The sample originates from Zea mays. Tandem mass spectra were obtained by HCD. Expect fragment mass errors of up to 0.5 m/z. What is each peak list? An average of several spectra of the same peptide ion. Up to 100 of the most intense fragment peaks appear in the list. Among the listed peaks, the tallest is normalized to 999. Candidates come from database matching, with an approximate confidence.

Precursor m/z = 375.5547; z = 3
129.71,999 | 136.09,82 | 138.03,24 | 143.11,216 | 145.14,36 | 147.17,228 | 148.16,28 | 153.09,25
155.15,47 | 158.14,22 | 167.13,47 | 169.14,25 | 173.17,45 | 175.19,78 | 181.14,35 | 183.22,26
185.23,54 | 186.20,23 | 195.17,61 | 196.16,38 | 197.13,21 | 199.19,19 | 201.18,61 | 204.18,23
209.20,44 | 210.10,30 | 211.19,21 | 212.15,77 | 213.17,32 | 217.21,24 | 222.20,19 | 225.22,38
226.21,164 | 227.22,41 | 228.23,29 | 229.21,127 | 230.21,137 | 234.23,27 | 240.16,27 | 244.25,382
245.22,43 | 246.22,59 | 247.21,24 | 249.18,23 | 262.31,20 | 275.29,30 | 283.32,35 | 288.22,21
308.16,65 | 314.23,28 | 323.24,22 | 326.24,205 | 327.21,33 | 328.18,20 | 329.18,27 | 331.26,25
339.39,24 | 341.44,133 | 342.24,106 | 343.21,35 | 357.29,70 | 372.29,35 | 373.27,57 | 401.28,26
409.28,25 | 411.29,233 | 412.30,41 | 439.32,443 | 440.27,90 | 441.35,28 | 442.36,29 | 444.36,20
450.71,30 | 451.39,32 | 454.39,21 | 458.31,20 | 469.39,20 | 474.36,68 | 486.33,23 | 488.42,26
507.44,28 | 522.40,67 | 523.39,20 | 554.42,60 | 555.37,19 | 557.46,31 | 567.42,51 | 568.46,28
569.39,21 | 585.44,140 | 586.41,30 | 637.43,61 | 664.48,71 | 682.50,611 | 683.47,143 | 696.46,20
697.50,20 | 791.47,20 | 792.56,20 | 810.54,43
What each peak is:
* 147.17 = y1 +K
* 244.25 = y2 +P
* 357.29 = y3 +L
* 488.42 = y4 +M
* 585.44 = y5 +P
* 682.50 = y6 +P
* 810.54 = y7 +K
* 143.11 = b2 +AA
* 637.43 = b7
* 226.21 = y2-18
* 586.41 = y5 isotope
* 683.47 = y6 isotope
Candidate: AAATKPPMLPK, probability 0.99
Mods: none
Cleavages seen: 8 of 10
Residues the ladder does not order: A3-T4